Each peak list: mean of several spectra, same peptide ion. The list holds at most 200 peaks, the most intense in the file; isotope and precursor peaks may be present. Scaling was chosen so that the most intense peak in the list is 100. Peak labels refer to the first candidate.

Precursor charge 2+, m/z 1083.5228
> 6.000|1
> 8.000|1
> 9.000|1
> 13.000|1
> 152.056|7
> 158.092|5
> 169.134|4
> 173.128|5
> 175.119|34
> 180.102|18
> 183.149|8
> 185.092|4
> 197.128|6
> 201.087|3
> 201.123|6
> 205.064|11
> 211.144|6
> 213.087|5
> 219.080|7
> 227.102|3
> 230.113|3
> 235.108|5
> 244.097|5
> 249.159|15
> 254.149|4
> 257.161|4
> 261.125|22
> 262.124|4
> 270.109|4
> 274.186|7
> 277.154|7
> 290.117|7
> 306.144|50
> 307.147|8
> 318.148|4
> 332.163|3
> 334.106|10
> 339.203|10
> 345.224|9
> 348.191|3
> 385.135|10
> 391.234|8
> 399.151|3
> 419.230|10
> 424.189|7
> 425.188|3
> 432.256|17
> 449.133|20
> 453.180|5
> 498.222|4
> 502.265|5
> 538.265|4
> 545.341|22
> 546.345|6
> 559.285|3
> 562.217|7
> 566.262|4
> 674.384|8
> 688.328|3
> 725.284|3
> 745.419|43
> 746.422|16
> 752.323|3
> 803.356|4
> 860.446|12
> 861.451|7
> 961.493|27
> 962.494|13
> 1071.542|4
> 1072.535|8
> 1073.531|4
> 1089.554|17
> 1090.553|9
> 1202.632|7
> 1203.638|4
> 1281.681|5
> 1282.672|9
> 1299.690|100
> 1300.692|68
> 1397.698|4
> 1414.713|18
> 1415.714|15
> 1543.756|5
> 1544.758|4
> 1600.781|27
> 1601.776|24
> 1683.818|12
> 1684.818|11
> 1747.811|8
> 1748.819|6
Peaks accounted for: 175.12 -> y1, 274.19 -> y2, 345.22 -> y3, 432.26 -> y4, 545.34 -> y5, 674.38 -> y6, 745.42 -> y7, 860.45 -> y8, 961.49 -> y9, 1089.55 -> y10, 1202.63 -> y11, 1299.69 -> y12, 1414.71 -> y13, 1543.76 -> y14, 1600.78 -> y15, 1747.81 -> y16, 306.14 -> b3, 419.23 -> b4, 566.26 -> b5, 752.32 -> b7, 158.09 -> y1-17, 257.16 -> y2-17, 1071.54 -> y10-18, 1072.54 -> y10-17, 1281.68 -> y12-18, 1282.67 -> y12-17, 1397.70 -> y13-17, 1683.82 -> y16-64, 502.27 -> b5-64, 559.29 -> b6-64, 688.33 -> b7-64, 803.36 -> b8-64, 391.23 -> a4, 538.27 -> a5, 173.13 -> internal LS-28, 183.15 -> internal PL-28, 185.09 -> internal DP-28, 201.09 -> internal AE, 201.12 -> internal LS, 205.06 -> internal M(+15.99)G, 211.14 -> internal PL, 213.09 -> internal DP, 230.11 -> internal QT, 235.11 -> internal AY, 249.16 -> internal YI-28, 261.13 -> internal IM(+15.99), 277.15 -> internal YI, 318.15 -> internal IM(+15.99)G, 334.11 -> internal M(+15.99)GE, 339.20 -> internal PLQ, 348.19 -> internal AYI, 399.15 -> internal GEDP, 424.19 -> internal YIM(+15.99), 449.13 -> internal M(+15.99)GED, 262.12 -> internal IM(+15.99) M+1, 307.15 -> b3 M+1, 425.19 -> internal YIM(+15.99) M+1, 546.35 -> y5 M+1, 746.42 -> y7 M+1, 861.45 -> y8 M+1, 962.49 -> y9 M+1, 1073.53 -> y10-17 M+1, 1090.55 -> y10 M+1, 1203.64 -> y11 M+1, 1300.69 -> y12 M+1, 1415.71 -> y13 M+1, 1544.76 -> y14 M+1, 1601.78 -> y15 M+1, 1684.82 -> y16-64 M+1, 1748.82 -> y16 M+1
Shortlist:
#1 AAYIM(+15.99)GEDPLQTDAELSAVR, firm, 99%
Elemental formula: C92H148N24O34S
Matched intensity: 90%
Backbone bonds with an ion: 17 of 19
Order taken from the database: A1-Y3

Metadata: Sample: Escherichia coli. Peptides were fragmented with HCD.